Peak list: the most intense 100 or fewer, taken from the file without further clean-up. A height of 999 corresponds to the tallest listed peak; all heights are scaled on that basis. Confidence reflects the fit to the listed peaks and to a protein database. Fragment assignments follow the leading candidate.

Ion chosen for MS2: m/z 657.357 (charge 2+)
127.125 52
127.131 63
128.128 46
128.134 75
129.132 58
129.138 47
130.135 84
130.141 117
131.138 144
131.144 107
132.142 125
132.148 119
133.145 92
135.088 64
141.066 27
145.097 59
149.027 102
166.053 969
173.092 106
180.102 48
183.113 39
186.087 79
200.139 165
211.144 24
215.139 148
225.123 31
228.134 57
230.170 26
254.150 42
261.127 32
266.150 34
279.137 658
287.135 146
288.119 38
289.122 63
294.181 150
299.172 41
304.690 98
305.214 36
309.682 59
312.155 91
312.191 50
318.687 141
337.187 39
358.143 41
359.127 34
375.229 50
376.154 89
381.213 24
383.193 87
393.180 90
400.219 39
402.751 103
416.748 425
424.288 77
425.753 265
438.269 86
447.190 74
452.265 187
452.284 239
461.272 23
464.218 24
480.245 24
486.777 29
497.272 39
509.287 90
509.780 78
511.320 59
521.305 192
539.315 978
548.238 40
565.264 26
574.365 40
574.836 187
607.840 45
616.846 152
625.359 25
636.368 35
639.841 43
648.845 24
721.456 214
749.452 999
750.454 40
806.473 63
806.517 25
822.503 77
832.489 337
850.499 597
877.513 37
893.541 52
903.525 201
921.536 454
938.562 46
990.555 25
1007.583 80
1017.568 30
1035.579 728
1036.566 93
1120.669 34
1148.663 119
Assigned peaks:
y1 +M[+15.9949] 166.05
y2 +L 279.14
y3 +N 393.18
y4 +A 464.22
y5 +T 565.26
b1 +[+304.2071]-F 452.28
b2 +S 539.32
b3 +P 636.37
b4 +L 749.45
b5 +T 850.50
b6 +A 921.54
b7 +N 1035.58
b8 +L 1148.66
y2-CH4SO 215.14
y2-H2O 261.13
y3-NH3 376.15
y4-CH4SO 400.22
y4-NH3 447.19
y5-NH3 548.24
b2-H2O 521.31
b5-H2O 832.49
b6-H2O 903.53
b7-H2O 1017.57
a1 424.29
a2 511.32
a4 721.46
a5 822.50
a6 893.54
a7 1007.58
a8 1120.67
prec-CH4SO 2+ 625.36
prec-NH3 2+ 648.85
internal TA-CO 145.10
internal TA 173.09
internal AN 186.09
internal NL-CO 200.14
internal PL 211.14
internal NL 228.13
internal TAN 287.14
internal PLT-H2O 294.18
internal ANL 299.17
internal PLT 312.19
internal PLTAN 497.27
tag ion 305.21
reporter ion 127.13
reporter ion 127.13
reporter ion 128.13
reporter ion 128.13
reporter ion 129.13
reporter ion 129.14
reporter ion 130.14
reporter ion 130.14
reporter ion 131.14
reporter ion 131.14
reporter ion 132.14
reporter ion 132.15
reporter ion 133.15
b4 13C 750.45
Proposed sequence: [+304.2071]-FSPLTANLM[+15.9949], 0.99
Molecular formula: C53[13C]7H97N11[15N]2O17S
Share of listed intensity explained: 75%
Cleavages seen: 8 of 8
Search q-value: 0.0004
Source protein: ATP synthase peripheral stalk subunit OSCP, mitochondrial (Atp5po, Q9DB20)
Organism: Mus musculus
Peptide ends: one end was not made by the enzyme
Residues whose order the peaks leave open: none

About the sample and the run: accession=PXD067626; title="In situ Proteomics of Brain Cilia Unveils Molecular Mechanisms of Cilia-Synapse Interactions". Taxon: Mus musculus. Experimental condition: extract: streptavidin-enriched biotinylated proteins; fraction: fraction 8. Protease: trypsin. The spectra were recorded with HCD fragmentation.